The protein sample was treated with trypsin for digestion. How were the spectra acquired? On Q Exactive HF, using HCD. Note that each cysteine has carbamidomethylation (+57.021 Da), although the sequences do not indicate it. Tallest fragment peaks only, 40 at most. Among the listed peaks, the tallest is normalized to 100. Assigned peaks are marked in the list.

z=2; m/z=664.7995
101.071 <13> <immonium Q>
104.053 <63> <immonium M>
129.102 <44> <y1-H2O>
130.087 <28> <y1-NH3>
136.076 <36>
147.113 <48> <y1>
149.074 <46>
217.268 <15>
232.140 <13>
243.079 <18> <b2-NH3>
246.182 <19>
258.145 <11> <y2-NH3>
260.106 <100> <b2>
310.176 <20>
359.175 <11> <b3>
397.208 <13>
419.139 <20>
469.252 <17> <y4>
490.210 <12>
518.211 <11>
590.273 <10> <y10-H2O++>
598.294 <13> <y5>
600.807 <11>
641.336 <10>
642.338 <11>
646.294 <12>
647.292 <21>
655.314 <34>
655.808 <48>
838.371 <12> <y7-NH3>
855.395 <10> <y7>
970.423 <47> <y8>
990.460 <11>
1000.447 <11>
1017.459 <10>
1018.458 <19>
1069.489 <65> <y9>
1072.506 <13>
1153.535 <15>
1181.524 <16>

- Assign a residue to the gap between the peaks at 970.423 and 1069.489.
  The spacing comes out at 99.066. That corresponds to valine (V), residue mass 99.068.

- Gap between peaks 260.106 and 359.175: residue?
  The spacing comes out at 99.069. That corresponds to valine (V), residue mass 99.068.

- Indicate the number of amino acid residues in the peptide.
  Number of residues: 11.

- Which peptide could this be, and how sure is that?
  MQVDQEEGHQK, probability 0.99

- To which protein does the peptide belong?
  Heat shock 70 kDa protein 4L (HSPA4L, O95757), residues 529 to 539.

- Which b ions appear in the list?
  b2 and b3.

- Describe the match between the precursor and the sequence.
  The expected m/z is 664.7986, making the error +1.3 ppm.